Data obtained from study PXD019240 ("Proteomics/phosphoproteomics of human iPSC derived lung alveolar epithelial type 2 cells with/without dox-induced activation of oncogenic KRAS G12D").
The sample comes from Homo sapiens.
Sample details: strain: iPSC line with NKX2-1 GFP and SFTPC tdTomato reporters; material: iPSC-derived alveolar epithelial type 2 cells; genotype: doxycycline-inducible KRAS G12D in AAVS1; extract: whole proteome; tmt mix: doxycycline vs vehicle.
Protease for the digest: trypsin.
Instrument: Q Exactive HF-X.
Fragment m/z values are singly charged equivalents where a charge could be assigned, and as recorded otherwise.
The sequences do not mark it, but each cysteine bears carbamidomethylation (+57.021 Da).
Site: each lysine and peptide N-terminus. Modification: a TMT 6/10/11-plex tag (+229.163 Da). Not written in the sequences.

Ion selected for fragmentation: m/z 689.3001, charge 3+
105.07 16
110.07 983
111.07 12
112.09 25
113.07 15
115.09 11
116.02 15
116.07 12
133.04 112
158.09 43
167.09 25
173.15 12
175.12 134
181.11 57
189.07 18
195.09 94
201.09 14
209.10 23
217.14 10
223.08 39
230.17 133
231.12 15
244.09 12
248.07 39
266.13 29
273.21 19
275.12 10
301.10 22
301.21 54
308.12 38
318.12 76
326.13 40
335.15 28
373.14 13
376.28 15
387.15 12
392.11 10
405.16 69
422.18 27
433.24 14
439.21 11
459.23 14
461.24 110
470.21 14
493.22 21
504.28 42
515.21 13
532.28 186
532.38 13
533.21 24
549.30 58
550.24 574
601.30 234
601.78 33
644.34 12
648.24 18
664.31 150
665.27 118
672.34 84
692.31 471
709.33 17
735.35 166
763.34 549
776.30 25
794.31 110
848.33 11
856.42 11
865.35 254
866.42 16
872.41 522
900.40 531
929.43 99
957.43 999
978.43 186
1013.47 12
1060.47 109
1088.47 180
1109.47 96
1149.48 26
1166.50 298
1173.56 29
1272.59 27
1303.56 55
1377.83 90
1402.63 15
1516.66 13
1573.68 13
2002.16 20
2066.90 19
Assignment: ACACAHGMLAEDGASCR
Assignment confidence: 0.99
Modified residues: only the fixed ones | Calculated mass: 2064.8801 Da | Matched intensity: 90% | Bonds covered: 16 of 16 | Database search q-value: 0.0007 | Protein: Prolow-density lipoprotein receptor-related protein 1 (LRP1, Q07954) | Location: 2179-2195 | Neutral mass: 2064.878 Da | Stretches of unproven order: none
Annotated peaks:
110.07 → H immonium
112.09 → R-NH3 immonium
133.04 → C(cam) immonium
158.09 → y1-NH3
167.09 → internal HG-CO
175.12 → y1
181.11 → internal AH-CO
189.07 → internal GM
195.09 → internal HG
201.09 → internal AE
209.10 → internal AH
230.17 → tag ion
244.09 → internal DGA
248.07 → internal SC
266.13 → internal AHG
273.21 → a1
301.21 → b1
318.12 → y2-NH3
326.13 → internal HGM
335.15 → y2
373.14 → internal AEDG
392.11 → internal CAC
405.16 → y3-NH3
422.18 → y3
433.24 → a2
439.21 → internal HGML
461.24 → b2
470.21 → b7-H2O(2+)
493.22 → y4
504.28 → a3
532.28 → b3
533.21 → y5-NH3
550.24 → y5
648.24 → y6-NH3
664.31 → a4
665.27 → y6
692.31 → b4
735.35 → a5
763.34 → b5
776.30 → y7-H2O
794.31 → y7
848.33 → y8-NH3
865.35 → y8
872.41 → a6
900.40 → b6
929.43 → a7
957.43 → b7
978.43 → y9
1060.47 → a8
1088.47 → b8
1109.47 → y10
1149.48 → y11-NH3
1166.50 → y11
1272.59 → b10
1303.56 → y12
1516.66 → b12
1573.68 → b13